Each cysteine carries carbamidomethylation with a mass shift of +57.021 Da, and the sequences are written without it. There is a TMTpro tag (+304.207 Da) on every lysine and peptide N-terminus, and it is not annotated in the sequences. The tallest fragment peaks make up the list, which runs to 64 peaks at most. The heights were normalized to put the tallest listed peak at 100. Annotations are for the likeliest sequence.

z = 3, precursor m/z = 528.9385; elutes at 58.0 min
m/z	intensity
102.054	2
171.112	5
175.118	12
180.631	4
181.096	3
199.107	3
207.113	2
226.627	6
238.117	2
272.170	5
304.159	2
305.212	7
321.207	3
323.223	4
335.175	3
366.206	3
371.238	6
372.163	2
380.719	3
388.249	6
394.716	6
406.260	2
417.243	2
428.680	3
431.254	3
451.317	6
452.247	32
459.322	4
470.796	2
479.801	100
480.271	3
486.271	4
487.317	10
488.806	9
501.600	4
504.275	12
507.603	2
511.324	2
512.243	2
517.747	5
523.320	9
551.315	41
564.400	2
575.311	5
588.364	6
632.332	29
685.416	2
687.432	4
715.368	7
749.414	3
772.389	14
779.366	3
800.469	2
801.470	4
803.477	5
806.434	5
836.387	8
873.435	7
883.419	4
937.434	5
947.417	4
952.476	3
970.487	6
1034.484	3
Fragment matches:
E immonium 102.05
y1 175.12
y2 304.16
cleaved tag 305.21
y3 417.24
b1 452.25
b2-CH4SO 487.32
y4 504.28
parent-CH4SO³⁺ 507.60
y10²⁺ 517.75
a2 523.32
b2 551.32
y5 575.31
y6 632.33
b4-CH4SO 685.42
y7-CH4SO 715.37
b4 749.41
y8-CH4SO 772.39
y7 779.37
b5 806.43
y8 836.39
y9-CH4SO 873.44
y9 937.43
y10-CH4SO 970.49
y10 1034.48
Candidates, best first:
#1 M[+15.9949]VPTGM[+15.9949]GASLER (0.99)
Modified residues: oxidation on M1 and oxidation on M6
Molecular formula: C59[13C]7H114N16[15N]2O22S2
Monoisotopic mass: 1583.7972 Da
Mass error: -2.2 ppm
Observed mass: 1583.794 Da

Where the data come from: TMT-labelled peptides enriched for phosphopeptides (pS/pT/pY), fractionated, analysed by LC-MS with a 180 min gradient. Recorded for this sample: fraction: 1. For digestion, trypsin was used. Method used for fragmentation: HCD.